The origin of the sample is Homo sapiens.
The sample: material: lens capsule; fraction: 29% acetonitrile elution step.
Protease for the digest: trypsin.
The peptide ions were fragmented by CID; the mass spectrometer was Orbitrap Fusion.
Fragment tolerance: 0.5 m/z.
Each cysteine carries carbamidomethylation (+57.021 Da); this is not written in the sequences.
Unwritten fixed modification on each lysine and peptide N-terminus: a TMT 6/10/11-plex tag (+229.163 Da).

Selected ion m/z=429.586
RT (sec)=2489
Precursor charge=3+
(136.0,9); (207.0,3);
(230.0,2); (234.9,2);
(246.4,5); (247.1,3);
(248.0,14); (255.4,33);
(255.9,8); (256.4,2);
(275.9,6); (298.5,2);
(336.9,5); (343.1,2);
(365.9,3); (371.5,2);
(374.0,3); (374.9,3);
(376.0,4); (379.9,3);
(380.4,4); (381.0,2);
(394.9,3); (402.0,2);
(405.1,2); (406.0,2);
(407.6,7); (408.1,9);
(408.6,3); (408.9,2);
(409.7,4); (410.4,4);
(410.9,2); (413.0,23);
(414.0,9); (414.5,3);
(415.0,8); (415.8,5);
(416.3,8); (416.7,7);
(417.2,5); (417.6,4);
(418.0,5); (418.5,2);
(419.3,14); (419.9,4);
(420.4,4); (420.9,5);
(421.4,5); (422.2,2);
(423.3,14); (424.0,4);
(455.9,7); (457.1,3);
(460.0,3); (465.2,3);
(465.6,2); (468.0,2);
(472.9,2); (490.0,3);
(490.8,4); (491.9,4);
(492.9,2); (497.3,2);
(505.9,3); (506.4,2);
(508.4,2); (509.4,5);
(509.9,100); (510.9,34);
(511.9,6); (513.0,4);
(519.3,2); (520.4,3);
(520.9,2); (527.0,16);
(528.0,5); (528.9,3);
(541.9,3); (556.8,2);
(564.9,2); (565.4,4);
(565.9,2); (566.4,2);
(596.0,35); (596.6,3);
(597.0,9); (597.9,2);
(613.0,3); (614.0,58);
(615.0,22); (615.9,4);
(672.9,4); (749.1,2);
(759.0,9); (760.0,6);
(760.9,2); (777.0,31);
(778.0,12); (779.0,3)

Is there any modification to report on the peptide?
No.

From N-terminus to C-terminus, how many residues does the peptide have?
A total of 9 residues.

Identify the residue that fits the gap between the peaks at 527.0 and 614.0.
For a gap of 87.0, the match is serine (S), with residue mass 87.0.

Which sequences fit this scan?
* LLASYPHTR [99%]

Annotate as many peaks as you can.
y3 = 413.0, y4 = 509.9, y4(2+) = 255.4, y7(2+) = 416.3, b2 = 455.9, b3 = 527.0, b4 = 614.0, b5 = 777.0, y6-18(3+) = 248.0, precursor-18(3+) = 423.3, imm Y = 136.0, y3 13C = 414.0, b2 13C = 457.1, y4 13C = 510.9, b3 13C = 528.0, b4 13C = 615.0, b5 13C = 778.0

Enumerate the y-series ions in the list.
y3, y4 and y7.

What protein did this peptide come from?
Beta-1,3-N-acetylglucosaminyltransferase lunatic fringe (LFNG, Q8NES3), residues 213 to 221.

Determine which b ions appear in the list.
b2, b3, b4 and b5.